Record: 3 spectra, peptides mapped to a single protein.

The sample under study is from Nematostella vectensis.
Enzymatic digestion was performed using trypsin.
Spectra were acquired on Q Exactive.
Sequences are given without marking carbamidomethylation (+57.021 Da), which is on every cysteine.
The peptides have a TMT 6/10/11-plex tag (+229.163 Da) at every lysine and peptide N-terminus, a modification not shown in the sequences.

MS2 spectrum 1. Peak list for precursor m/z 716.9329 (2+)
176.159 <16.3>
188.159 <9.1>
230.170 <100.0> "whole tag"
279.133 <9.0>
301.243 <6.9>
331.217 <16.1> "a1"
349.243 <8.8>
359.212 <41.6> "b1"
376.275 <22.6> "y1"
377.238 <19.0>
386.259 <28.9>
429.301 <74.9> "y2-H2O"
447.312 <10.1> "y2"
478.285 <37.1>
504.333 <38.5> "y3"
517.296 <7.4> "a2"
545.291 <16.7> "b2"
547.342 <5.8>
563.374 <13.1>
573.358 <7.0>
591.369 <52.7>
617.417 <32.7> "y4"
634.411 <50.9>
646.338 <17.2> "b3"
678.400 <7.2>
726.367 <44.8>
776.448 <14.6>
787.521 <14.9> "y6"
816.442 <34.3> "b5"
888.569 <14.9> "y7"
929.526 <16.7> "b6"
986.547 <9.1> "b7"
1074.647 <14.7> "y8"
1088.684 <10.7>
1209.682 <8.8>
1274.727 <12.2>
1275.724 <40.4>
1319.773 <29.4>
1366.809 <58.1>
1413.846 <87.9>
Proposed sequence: EWTAVLGAK
Estimated confidence: 99%
Other contenders: none in contention

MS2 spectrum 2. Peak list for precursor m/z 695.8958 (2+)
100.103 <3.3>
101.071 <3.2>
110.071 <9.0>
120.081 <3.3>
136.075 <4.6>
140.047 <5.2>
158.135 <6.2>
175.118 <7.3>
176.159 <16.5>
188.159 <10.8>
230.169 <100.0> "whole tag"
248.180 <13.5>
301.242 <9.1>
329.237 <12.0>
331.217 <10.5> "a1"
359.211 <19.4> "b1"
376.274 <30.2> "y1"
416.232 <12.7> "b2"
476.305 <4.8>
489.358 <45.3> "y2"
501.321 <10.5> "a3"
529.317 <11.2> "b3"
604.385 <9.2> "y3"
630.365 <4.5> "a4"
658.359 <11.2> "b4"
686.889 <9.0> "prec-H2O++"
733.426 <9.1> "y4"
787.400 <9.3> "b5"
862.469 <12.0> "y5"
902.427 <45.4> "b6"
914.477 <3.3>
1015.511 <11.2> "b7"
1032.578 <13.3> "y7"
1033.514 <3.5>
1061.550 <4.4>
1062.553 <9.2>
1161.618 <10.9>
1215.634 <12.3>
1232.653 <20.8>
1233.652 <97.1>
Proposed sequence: EGIEEDLK
Estimated confidence: 99%
Other contenders: none in contention

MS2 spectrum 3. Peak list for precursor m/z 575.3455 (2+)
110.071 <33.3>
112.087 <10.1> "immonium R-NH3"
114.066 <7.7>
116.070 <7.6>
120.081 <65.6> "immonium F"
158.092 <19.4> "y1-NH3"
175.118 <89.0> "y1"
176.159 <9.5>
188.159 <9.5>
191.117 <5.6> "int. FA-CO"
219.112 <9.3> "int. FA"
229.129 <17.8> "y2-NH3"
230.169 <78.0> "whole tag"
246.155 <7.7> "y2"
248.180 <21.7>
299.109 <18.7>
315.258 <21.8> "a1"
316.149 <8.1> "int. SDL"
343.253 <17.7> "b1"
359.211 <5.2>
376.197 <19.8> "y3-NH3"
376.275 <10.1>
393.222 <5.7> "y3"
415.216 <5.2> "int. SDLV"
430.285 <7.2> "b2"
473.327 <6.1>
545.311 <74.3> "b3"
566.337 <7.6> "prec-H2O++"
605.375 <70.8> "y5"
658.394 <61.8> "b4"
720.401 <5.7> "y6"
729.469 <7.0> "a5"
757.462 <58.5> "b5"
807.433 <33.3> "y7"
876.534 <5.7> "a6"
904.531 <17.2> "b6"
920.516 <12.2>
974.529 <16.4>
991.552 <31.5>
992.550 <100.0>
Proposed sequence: ISDLVFAR
Estimated confidence: 99%
Other contenders: none in contention

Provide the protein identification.
BRO1 domain-containing protein (NEMVEDRAFT_v1g181204, A7RRP2).

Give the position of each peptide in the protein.
EWTAVLGAK (240-248), EGIEEDLK (568-575), ISDLVFAR (693-700).

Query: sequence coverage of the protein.
Coverage by residue: 25 of 851 (3%).